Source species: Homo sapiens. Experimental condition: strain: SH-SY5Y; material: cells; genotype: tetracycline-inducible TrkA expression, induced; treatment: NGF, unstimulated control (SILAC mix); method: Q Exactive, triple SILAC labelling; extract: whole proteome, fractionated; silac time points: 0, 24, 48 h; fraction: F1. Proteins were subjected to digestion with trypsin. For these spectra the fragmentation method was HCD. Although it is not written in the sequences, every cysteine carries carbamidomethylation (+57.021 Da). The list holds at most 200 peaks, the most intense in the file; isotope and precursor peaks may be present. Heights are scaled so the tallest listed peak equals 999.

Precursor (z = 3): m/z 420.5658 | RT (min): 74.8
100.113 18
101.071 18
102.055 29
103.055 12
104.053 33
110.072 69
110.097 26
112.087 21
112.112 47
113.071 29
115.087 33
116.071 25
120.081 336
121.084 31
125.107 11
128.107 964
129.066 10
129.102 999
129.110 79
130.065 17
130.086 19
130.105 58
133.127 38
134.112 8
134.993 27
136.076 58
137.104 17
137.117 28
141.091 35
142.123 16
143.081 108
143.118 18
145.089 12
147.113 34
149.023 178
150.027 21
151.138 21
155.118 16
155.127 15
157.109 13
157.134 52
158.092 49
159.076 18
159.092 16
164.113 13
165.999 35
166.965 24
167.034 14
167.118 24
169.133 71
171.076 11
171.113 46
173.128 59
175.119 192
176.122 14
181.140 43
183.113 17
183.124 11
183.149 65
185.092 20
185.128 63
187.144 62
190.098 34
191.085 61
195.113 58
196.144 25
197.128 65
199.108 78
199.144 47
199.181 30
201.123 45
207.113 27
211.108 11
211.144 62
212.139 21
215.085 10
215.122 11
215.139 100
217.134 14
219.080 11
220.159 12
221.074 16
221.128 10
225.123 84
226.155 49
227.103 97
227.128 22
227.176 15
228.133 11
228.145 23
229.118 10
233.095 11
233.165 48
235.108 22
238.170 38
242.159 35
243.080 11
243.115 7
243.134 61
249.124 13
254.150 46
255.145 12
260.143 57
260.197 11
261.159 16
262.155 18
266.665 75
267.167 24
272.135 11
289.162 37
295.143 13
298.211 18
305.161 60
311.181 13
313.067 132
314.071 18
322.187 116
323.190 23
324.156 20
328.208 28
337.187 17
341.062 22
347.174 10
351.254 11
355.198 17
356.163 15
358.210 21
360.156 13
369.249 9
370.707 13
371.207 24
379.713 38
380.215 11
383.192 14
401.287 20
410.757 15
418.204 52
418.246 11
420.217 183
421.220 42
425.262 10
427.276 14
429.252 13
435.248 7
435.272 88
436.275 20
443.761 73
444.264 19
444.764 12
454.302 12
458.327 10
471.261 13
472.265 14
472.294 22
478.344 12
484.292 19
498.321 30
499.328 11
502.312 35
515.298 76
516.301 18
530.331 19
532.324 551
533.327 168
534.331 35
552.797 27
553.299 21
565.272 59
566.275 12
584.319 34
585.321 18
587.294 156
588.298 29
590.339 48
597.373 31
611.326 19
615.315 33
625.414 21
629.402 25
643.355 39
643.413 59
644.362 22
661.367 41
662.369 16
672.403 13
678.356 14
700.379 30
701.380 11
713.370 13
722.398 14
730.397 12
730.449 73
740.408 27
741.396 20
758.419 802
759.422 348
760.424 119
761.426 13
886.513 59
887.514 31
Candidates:
  [+42.0106]-LSMKPEPLFR (0.99)
Formula: C58H94N14O15S
Error: +0.9 ppm
Explained intensity: 53%
Cleavages seen: 9 of 9
Taxon: Homo sapiens
Precursor neutral mass: 1258.676 Da
Identified fragments: 102.055: imm(E) | 104.053: imm(M) | 112.087: imm(R-17) | 120.081: imm(F) | 121.084: imm(F)+i | 128.107: a1 | 129.110: a1+i | 157.109: y1-18 | 158.092: y1-17 | 175.119: y1 | 176.122: y1+i | 183.149: internal PL-28 | 191.085: internal SM-28 | 199.108: internal PE-28 | 211.144: internal PL | 215.139: a2 | 219.080: internal SM | 225.123: b2-18 | 226.155: internal KP | 227.103: internal PE | 233.165: internal LF-28 | 243.134: b2 | 260.143: internal MK | 261.159: internal LF | 266.665: y4^2 | 267.167: y4^2+i | 305.161: y2-17 | 322.187: y2 | 323.190: y2+i | 324.156: internal PEP | 337.187: internal KPE-18 | 347.174: internal SMK | 355.198: internal KPE | 356.163: b3-18 | 358.210: internal PLF | 370.707: y6-18^2 | 379.713: y6^2 | 380.215: y6^2+i | 418.246: y3-17 | 435.248: y7-17^2 | 435.272: y3 | 436.275: y3+i | 443.761: y7^2 | 444.264: y7^2+i | 444.764: y7^2+2i | 515.298: y4-17 | 516.301: y4-17+i | 532.324: y4 | 533.327: y4+i | 534.331: y4+2i | 552.797: y9^2 | 553.299: y9^2+i | 643.355: y5-18 | 644.362: y5-18+i | 661.367: y5 | 662.369: y5+i | 740.408: y6-18 | 741.396: y6-17 | 758.419: y6 | 759.422: y6+i | 760.424: y6+2i | 761.426: y6+3i | 886.513: y7 | 887.514: y7+i